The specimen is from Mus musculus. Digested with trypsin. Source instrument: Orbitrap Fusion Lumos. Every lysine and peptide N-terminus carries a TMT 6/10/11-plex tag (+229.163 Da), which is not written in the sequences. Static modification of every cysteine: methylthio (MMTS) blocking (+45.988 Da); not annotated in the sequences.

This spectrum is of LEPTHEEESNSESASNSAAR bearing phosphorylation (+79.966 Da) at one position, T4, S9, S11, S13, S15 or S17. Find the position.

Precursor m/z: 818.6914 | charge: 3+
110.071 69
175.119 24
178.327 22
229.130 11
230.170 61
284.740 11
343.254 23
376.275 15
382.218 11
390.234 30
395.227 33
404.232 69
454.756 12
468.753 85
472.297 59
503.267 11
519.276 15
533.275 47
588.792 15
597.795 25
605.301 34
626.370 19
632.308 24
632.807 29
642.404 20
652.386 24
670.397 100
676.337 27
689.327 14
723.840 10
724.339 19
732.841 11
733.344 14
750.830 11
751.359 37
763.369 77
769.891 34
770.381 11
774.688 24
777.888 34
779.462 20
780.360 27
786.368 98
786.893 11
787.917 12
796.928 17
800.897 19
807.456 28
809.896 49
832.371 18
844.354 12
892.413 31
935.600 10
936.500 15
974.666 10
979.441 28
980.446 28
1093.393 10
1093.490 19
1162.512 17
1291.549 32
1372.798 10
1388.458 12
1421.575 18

It is on S9, making the peptide LEPTHEEES[Phospho]NSESASNSAAR. The modification must be on S9, not on S11, to fit y10 at 979.441 and y11 at 1093.490. Checked against y8 at 763.369, y9 at 892.413 and y10 at 979.441: S9 fits, no fit for S13. The ions b6 2+ at 468.753, b7 2+ at 533.275 and b4 at 670.397 fit S9 and not T4.

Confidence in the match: 99%
Peak assignments:
110.07	imm H
175.12	y1
229.13	y2-NH3
230.17	whole tag
343.25	b1
395.23	b5-H2O 2+
468.75	b6 2+
472.30	b2
533.28	b7 2+
588.79	b8-H2O 2+
597.80	b8 2+
605.30	y6
632.31	b9-H3PO4 2+
632.81	b9-H3PO4 2+ M+1
642.40	a4
652.39	b4-H2O
670.40	b4
676.34	y7
689.33	b10-H3PO4 2+
732.84	b11-H3PO4 2+
733.34	b11-H3PO4 2+ M+1
763.37	y8
779.46	a5
807.46	b5
892.41	y9
936.50	b6
979.44	y10
980.45	y10 M+1
1093.49	y11
1162.51	y12-H3PO4
1291.55	y13-H3PO4